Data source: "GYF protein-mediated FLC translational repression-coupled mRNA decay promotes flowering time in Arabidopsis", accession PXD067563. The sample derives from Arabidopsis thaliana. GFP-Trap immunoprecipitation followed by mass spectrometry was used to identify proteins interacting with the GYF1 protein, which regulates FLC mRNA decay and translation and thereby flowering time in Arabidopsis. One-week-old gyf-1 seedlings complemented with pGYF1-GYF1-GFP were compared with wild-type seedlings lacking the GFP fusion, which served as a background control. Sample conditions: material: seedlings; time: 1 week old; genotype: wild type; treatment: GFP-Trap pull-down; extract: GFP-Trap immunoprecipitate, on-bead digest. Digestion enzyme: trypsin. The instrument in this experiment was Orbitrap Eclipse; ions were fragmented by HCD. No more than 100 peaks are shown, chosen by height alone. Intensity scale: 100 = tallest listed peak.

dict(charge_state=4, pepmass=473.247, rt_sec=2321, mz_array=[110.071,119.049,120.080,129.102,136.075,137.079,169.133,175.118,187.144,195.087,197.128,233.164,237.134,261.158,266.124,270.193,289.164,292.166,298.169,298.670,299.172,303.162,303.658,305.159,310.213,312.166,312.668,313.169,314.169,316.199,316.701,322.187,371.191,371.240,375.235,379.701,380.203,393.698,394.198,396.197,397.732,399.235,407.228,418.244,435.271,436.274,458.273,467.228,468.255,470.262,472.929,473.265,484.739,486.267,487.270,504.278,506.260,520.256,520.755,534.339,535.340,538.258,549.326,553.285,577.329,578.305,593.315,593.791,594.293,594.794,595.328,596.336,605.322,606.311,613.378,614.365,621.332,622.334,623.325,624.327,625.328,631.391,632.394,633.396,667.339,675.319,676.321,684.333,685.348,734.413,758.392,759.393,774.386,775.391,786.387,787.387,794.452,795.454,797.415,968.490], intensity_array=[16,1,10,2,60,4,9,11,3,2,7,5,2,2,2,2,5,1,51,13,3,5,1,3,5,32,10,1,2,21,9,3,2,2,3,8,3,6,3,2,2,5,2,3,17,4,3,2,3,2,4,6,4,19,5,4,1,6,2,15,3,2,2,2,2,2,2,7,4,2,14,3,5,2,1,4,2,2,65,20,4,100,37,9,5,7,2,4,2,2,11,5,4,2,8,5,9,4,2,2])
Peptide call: YKVDVVFAGHVHAYER - 99%
Modifications: none
Monoisotopic mass: 1888.9584 Da
Explained intensity: 20%
Bonds covered: 11 of 15
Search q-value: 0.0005
Precursor neutral mass: 1888.959 Da
Order not shown by the fragments: Y1-K2, V3-D4, G9-H10, Y14-E15
Fragment matches:
H immonium	110.071
F immonium	120.080
Y immonium	136.075
Y immonium 13C	137.079
y1	175.118
AGH internal	266.124
b2	292.166
VDV internal	314.169
y10³⁺	396.197
y3	467.228
y8²⁺	484.739
b4	506.260
y9²⁺	520.256
y9²⁺ 13C	520.755
y4	538.258
a5	577.329
y10²⁺	593.791
y10²⁺ 13C	594.293
y10²⁺ 13C2	594.794
b5	605.322
y5	675.319
y5 13C	676.321
y6	774.386
y6 13C	775.391
Probably co-isolated: RLESHYPVLFR, charge 3, m/z 472.93; its peaks: b2 270.193, y2 322.187, b3 399.235, y3 435.271, b4 486.267, y4 534.339, b5 623.325, y5 631.391, b6 786.387, y6 794.452